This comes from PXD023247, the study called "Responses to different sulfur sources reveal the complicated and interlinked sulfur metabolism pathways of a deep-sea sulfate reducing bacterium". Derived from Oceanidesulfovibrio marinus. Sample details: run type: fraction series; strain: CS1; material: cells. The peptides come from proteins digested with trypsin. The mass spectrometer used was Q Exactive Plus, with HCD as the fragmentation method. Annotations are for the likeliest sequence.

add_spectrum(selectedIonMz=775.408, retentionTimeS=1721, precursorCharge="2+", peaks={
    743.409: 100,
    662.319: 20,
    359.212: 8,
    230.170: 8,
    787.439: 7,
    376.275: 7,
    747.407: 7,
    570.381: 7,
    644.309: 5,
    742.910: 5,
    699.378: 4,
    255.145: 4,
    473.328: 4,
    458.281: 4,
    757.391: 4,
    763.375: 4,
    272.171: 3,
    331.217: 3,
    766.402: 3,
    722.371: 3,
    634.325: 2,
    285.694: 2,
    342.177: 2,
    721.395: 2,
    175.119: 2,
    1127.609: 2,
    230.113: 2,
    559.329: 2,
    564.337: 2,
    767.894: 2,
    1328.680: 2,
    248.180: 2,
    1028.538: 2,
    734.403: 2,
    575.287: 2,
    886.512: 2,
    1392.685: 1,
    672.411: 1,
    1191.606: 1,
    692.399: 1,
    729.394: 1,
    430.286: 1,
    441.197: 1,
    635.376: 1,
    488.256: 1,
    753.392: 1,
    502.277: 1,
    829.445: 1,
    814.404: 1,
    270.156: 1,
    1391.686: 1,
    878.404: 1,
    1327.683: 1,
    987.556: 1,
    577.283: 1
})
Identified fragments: 175.119 y1 +R | 272.171 y2 +P | 763.375 y7 | 878.404 y8 +D | 359.212 b1 +(tmt)-E | 458.281 b2 +V | 559.329 b3 +T | 672.411 b4 +I | 787.439 b5 +D | 886.512 b6 +V | 987.556 b7 +T | 1191.606 b9 +GM(ox) | 255.145 y2-NH3 | 342.177 y3-NH3 | 699.378 y7-CH4SO | 814.404 y8-CH4SO | 1028.538 y10-CH4SO | 1127.609 y11-CH4SO | 331.217 a1 | 430.286 a2 | 743.409 precursor-CH4SO^2 | 766.402 precursor-H2O^2 | 230.170 cleaved tag
Top candidate: (tmt)-EVTIDVTGM(ox)SPR
Confidence: 0.99
Competing matches: none close
Mods: a TMT 6/10/11-plex tag on the N-terminus and oxidation on M9 | Chemical formula: C62[13C]4H113N16[15N]O23S | Matched intensity: 64% | Bonds covered: 10 of 11 | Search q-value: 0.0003 | Protein: 3-isopropylmalate dehydratase large subunit (leuC, A0A6P1ZH56) | Protein's organism: Oceanidesulfovibrio marinus | Residues the ladder does not order: G8-M9